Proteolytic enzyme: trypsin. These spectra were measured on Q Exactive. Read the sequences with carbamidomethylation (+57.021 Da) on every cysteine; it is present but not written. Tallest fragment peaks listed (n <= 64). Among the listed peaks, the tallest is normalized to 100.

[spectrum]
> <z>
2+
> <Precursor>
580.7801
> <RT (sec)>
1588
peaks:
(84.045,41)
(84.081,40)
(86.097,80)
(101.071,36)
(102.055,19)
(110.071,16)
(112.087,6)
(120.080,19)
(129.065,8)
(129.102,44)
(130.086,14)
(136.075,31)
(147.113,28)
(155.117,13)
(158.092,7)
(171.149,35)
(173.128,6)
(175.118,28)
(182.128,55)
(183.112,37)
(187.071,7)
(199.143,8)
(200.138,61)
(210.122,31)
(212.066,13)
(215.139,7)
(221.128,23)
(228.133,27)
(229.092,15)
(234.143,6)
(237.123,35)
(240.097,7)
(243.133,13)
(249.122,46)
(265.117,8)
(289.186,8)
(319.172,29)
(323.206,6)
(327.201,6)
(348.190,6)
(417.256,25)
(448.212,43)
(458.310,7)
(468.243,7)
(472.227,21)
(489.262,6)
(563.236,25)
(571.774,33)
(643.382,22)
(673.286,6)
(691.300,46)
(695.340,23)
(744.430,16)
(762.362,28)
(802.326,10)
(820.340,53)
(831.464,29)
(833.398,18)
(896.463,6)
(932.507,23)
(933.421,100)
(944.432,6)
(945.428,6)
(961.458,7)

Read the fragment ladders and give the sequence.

The precursor at m/z 580.7801 with charge 2+ has a neutral mass of 1159.546 Da.

y series read C-terminus first; origin at water plus a proton (19.018):
y1 175.118: +156.100 = R
y3 319.172: +144.054 = maybe G + S; order not shown
y4 448.212: +129.040 = E
y5 563.236: +115.024 = D
y6 691.300: +128.064 = Q
y7 820.340: +129.040 = E
y8 933.421: +113.081 = L/I
Going from the last y ion to the whole peptide (MH+): 227.13 = maybe A + R, or L/I + N, or Q + V; order not shown

Together the steps give {227.13}LEQDE{144.054}R, with each open stretch written as its mass. I and L are not distinguished.

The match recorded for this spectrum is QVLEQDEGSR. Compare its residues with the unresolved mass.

227.13 = QV (calculated 227.127)
144.054 = GS (calculated 144.053)
Its calculated mass is 1159.547 Da, and the precursor gives 1159.546.

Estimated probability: 99%
Peak annotations: 175.12 = y1; 319.17 = y3; 448.21 = y4; 563.24 = y5; 691.30 = y6; 820.34 = y7; 933.42 = y8; 228.13 = b2; 158.09 = y1-17; 673.29 = y6-18; 802.33 = y7-18; 210.12 = b2-18; 323.21 = b3-18; 695.34 = b6-18; 101.07 = a1; 200.14 = a2; 571.77 = precursor-18^2; 187.07 = EG internal; 215.14 = LE-28 internal; 243.13 = LE internal; 84.05 = Imm-E-18; 86.10 = Imm-L/I; 102.06 = Imm-E; 112.09 = Imm-R-17
Another precursor seems to contribute: VVQASGEAEAAK, charge 2, m/z 580.30; its peaks: 147.11 = y1; 199.14 = b2; 289.19 = y3; 327.20 = b3; 489.26 = y5; 762.36 = y8; 833.40 = y9; 961.46 = y10